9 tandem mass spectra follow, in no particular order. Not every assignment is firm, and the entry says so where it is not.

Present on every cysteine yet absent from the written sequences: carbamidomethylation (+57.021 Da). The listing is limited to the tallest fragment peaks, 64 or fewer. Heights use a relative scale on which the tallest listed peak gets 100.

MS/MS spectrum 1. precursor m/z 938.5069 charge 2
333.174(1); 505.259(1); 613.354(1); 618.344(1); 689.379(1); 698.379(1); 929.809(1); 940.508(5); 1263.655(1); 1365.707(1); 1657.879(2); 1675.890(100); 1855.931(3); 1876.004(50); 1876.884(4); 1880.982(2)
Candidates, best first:
- TVPK[+86.0368]TVDNFVALATGEK [0.40]
Annotation:
333.174(1) y3; 505.259(1) y5; 613.354(1) b5; 618.344(1) y6; 689.379(1) y7; 698.379(1) none; 929.809(1) none; 940.508(5) none; 1263.655(1) y12; 1365.707(1) none; 1657.879(2) y15-H2O; 1675.890(100) y15; 1855.931(3) none; 1876.004(50) prec; 1876.884(4) none; 1880.982(2) none

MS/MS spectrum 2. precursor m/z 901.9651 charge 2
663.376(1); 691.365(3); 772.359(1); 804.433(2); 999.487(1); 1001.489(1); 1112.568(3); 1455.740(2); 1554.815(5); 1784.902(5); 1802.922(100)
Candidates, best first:
- TFVEK[+86.0368]LVQEQGSHSK [0.40]
Annotation:
663.376(1) a5; 691.365(3) b5; 772.359(1) y7; 804.433(2) none; 999.487(1) y9; 1001.489(1) none; 1112.568(3) y10; 1455.740(2) y12; 1554.815(5) y13; 1784.902(5) none; 1802.922(100) prec

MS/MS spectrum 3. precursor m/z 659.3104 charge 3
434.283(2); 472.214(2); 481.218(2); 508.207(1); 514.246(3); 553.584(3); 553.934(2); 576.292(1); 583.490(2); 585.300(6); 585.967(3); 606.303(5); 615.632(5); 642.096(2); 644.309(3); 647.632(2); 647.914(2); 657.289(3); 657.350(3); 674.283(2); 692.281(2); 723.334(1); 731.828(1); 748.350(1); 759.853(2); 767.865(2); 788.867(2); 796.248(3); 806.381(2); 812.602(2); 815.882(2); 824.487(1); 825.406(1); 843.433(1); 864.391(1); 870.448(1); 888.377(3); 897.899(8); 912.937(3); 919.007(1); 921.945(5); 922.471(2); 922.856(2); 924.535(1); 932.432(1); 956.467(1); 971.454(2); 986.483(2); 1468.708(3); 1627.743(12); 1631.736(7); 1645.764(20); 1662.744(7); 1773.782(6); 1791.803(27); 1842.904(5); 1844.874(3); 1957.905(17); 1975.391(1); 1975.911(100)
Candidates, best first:
- AIEEAPSVHHVNPSCK[+86.0368]D [0.40]
Annotation:
434.283(2) none; 472.214(2) none; 481.218(2) none; 508.207(1) y3; 514.246(3) b5; 553.584(3) none; 553.934(2) none; 576.292(1) none; 583.490(2) none; 585.300(6) none; 585.967(3) none; 606.303(5) none; 615.632(5) none; 642.096(2) none; 644.309(3) none; 647.632(2) none; 647.914(2) none; 657.289(3) none; 657.350(3) none; 674.283(2) y5-H2O; 692.281(2) y5; 723.334(1) y12-NH3++; 731.828(1) y12++; 748.350(1) none; 759.853(2) none; 767.865(2) none; 788.867(2) none; 796.248(3) none; 806.381(2) none; 812.602(2) none; 815.882(2) none; 824.487(1) none; 825.406(1) none; 843.433(1) none; 864.391(1) none; 870.448(1) none; 888.377(3) y7-NH3; 897.899(8) none; 912.937(3) b16-H2O++; 919.007(1) none; 921.945(5) b16++; 922.471(2) none; 922.856(2) none; 924.535(1) none; 932.432(1) none; 956.467(1) none; 971.454(2) none; 986.483(2) none; 1468.708(3) b14; 1627.743(12) none; 1631.736(7) none; 1645.764(20) none; 1662.744(7) y14; 1773.782(6) y15-H2O; 1791.803(27) y15; 1842.904(5) b16; 1844.874(3) none; 1957.905(17) none; 1975.391(1) none; 1975.911(100) prec

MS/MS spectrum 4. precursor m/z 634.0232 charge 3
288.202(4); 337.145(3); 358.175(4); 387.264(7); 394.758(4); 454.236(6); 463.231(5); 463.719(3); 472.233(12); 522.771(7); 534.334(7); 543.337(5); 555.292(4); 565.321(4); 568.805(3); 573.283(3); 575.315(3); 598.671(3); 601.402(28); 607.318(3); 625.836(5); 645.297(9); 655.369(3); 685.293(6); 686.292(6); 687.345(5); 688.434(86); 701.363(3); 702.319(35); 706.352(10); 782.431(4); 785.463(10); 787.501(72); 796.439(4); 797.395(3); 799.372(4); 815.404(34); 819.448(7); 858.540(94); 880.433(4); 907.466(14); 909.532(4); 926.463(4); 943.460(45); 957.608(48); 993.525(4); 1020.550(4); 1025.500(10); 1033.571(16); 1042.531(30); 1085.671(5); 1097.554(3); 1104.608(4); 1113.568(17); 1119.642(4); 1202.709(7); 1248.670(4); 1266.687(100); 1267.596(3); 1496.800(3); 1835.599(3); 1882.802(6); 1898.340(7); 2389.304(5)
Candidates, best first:
- QPQYQGLQVAVSK[+86.0368]VLR [0.90]
Precursor error: -5.3 ppm
Protein: Protein amnionless (Amn, Q99JB7)
Species: Mus musculus
Annotation:
288.202(4) y2; 337.145(3) b3-NH3; 358.175(4) none; 387.264(7) none; 394.758(4) none; 454.236(6) none; 463.231(5) none; 463.719(3) none; 472.233(12) none; 522.771(7) none; 534.334(7) y9-H2O++; 543.337(5) y9++; 555.292(4) none; 565.321(4) none; 568.805(3) none; 573.283(3) none; 575.315(3) none; 598.671(3) none; 601.402(28) y4; 607.318(3) none; 625.836(5) none; 645.297(9) b5; 655.369(3) none; 685.293(6) b6-NH3; 686.292(6) none; 687.345(5) internal-PQYQGL; 688.434(86) y5; 701.363(3) none; 702.319(35) b6; 706.352(10) none; 782.431(4) none; 785.463(10) none; 787.501(72) y6; 796.439(4) none; 797.395(3) b7-H2O; 799.372(4) none; 815.404(34) b7; 819.448(7) none; 858.540(94) y7; 880.433(4) none; 907.466(14) none; 909.532(4) none; 926.463(4) none; 943.460(45) b8; 957.608(48) y8; 993.525(4) none; 1020.550(4) none; 1025.500(10) b9-NH3; 1033.571(16) none; 1042.531(30) b9; 1085.671(5) y9; 1097.554(3) none; 1104.608(4) none; 1113.568(17) b10; 1119.642(4) none; 1202.709(7) none; 1248.670(4) none; 1266.687(100) none; 1267.596(3) none; 1496.800(3) none; 1835.599(3) none; 1882.802(6) none; 1898.340(7) none; 2389.304(5) none

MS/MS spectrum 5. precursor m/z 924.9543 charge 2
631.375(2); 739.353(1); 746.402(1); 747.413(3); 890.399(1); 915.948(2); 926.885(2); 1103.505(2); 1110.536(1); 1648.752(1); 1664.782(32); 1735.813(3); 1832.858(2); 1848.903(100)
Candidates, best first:
- IAPVENDNSYDELK[+86.0368]R [0.40]
Annotation:
631.375(2) y4; 739.353(1) b7; 746.402(1) y5; 747.413(3) none; 890.399(1) none; 915.948(2) prec-H2O++; 926.885(2) none; 1103.505(2) b10; 1110.536(1) y8; 1648.752(1) none; 1664.782(32) y13; 1735.813(3) y14; 1832.858(2) none; 1848.903(100) prec

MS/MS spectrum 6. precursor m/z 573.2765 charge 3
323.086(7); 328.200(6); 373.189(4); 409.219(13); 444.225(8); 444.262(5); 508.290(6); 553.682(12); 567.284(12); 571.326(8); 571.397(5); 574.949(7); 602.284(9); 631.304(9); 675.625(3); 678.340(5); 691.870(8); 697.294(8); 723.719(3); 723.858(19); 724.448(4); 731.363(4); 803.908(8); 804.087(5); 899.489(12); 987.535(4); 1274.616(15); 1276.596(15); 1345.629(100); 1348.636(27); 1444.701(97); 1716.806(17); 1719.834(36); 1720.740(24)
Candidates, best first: unidentified

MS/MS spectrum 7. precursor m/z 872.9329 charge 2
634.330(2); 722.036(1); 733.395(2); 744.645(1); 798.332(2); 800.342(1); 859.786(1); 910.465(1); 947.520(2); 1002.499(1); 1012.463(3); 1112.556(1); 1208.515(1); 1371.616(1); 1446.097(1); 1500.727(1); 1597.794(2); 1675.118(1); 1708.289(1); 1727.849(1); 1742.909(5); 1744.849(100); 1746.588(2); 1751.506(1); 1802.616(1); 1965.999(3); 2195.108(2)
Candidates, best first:
- FPFELVK[+86.0368]MEFDEK [0.40]
Annotation:
634.330(2) b5; 722.036(1) none; 733.395(2) b6; 744.645(1) none; 798.332(2) y6; 800.342(1) none; 859.786(1) none; 910.465(1) none; 947.520(2) b7; 1002.499(1) none; 1012.463(3) y7; 1112.556(1) none; 1208.515(1) none; 1371.616(1) none; 1446.097(1) none; 1500.727(1) y11; 1597.794(2) y12; 1675.118(1) none; 1708.289(1) none; 1727.849(1) none; 1742.909(5) none; 1744.849(100) prec; 1746.588(2) none; 1751.506(1) none; 1802.616(1) none; 1965.999(3) none; 2195.108(2) none

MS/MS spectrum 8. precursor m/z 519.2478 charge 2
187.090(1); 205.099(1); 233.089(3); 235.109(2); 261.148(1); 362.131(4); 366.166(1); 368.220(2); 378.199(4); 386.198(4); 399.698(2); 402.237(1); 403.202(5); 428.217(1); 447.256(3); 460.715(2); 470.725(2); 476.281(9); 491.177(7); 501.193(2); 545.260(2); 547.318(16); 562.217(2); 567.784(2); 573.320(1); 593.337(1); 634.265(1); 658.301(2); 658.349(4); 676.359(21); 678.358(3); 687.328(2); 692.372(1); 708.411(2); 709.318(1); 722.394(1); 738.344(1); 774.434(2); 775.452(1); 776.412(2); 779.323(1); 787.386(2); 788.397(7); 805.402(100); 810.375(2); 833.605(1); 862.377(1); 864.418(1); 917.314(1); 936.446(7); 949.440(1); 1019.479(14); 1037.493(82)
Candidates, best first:
- TMEEASK[+86.0368]R [0.85]
Precursor error: -4.7 ppm
Protein: Glycylpeptide N-tetradecanoyltransferase 1 (Nmt1, O70310)
Species: Mus musculus
Annotation:
187.090(1) none; 205.099(1) a2; 233.089(3) none; 235.109(2) none; 261.148(1) none; 362.131(4) b3; 366.166(1) none; 368.220(2) none; 378.199(4) none; 386.198(4) none; 399.698(2) none; 402.237(1) none; 403.202(5) y6++; 428.217(1) none; 447.256(3) none; 460.715(2) none; 470.725(2) none; 476.281(9) y3; 491.177(7) b4; 501.193(2) none; 545.260(2) none; 547.318(16) y4; 562.217(2) b5; 567.784(2) none; 573.320(1) none; 593.337(1) none; 634.265(1) none; 658.301(2) none; 658.349(4) y5-H2O; 676.359(21) y5; 678.358(3) none; 687.328(2) none; 692.372(1) none; 708.411(2) none; 709.318(1) none; 722.394(1) none; 738.344(1) none; 774.434(2) none; 775.452(1) none; 776.412(2) none; 779.323(1) none; 787.386(2) y6-H2O; 788.397(7) none; 805.402(100) y6; 810.375(2) none; 833.605(1) none; 862.377(1) none; 864.418(1) none; 917.314(1) none; 936.446(7) y7; 949.440(1) none; 1019.479(14) none; 1037.493(82) prec

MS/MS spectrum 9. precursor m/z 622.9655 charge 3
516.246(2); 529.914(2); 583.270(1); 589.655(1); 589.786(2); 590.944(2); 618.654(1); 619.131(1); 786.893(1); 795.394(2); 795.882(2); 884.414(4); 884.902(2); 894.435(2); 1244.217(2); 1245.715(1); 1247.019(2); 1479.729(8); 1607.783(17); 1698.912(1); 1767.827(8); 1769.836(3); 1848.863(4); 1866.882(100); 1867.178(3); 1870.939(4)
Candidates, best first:
- VCQSK[+86.0368]FHSFEDQLR [0.40]
Annotation:
516.246(2) y8++; 529.914(2) none; 583.270(1) none; 589.655(1) none; 589.786(2) y9++; 590.944(2) none; 618.654(1) none; 619.131(1) none; 786.893(1) none; 795.394(2) y12-H2O++; 795.882(2) y12-NH3++; 884.414(4) y13++; 884.902(2) none; 894.435(2) y7; 1244.217(2) none; 1245.715(1) none; 1247.019(2) none; 1479.729(8) y11; 1607.783(17) y12; 1698.912(1) none; 1767.827(8) y13; 1769.836(3) none; 1848.863(4) none; 1866.882(100) prec; 1867.178(3) none; 1870.939(4) none

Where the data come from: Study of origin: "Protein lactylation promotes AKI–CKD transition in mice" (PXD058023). The specimen is from Mus musculus. The protease used was trypsin. MS/MS acquired on timsTOF Pro. The peak lists were processed by MaxQuant, which moves fragments of known charge to their 1+ m/z.